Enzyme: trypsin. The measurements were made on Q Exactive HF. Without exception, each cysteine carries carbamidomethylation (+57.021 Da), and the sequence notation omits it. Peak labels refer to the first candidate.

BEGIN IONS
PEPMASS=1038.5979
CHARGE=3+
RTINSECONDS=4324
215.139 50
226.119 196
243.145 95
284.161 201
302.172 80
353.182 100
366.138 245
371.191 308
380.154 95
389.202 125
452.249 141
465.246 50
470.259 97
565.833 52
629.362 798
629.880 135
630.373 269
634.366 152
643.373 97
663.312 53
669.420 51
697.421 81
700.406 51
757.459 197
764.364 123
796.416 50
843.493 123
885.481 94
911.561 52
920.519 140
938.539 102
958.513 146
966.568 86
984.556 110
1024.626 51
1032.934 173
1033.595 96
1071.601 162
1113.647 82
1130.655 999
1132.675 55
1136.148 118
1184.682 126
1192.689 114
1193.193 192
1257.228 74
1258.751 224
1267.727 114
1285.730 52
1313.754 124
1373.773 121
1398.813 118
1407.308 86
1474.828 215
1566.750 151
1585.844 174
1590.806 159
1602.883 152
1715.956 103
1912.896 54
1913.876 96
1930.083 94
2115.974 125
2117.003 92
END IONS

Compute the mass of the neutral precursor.
3112.772 Da, found by subtracting 1.00728 from the m/z and multiplying the difference by 3.

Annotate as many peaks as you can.
629.362 → y6
757.459 → y7 +K
920.519 → y8 +Y
1033.595 → y9 +I
1130.655 → y10 +P
565.833 → y10^2+
1258.751 → y11 +K
629.880 → y11^2+
1373.773 → y12 +D
1474.828 → y13 +T
1602.883 → y14 +Q
1715.956 → y15 +I
1930.083 → y17 +TL
1136.148 → y20^2+ +DLI
1192.689 → y21^2+ +I
1313.754 → y23^2+ +NK
302.172 → b3 +TTV
389.202 → b4 +S
843.493 → b8
958.513 → b9 +D
1071.601 → b10 +L
1184.682 → b11 +I
1285.730 → b12 +T
643.373 → b12^2+
1398.813 → b13 +L
452.249 → y8-NH3^2+
1113.647 → y10-NH3
1585.844 → y14-NH3
284.161 → b3-H2O
371.191 → b4-H2O
470.259 → b5-H2O
1267.727 → b12-H2O
634.366 → b12-H2O^2+
1032.934 → precursor-NH3^3+
215.139 → int IT
243.145 → int NK
1193.193 → y21^2+ iso1

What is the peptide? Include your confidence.
TTVSVNKIDLITLIQTDKPIYKPGQTVK (99%)

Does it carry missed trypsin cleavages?
Missed cleavage count: 1; located after K7.

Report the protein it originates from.
Alpha-2-macroglobulin (DPMN_107739, A0A9D4K7I7), residues 137 to 164 (shared; other genes: 1).

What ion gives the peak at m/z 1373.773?
At m/z 1373.773: y12, corresponding to the last 12 residues (DKPIYKPGQTVK), charge 1+.

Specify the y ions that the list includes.
y6, y7, y8, y9, y10, y11, y12, y13, y14, y15, y17, y20, y21 and y23.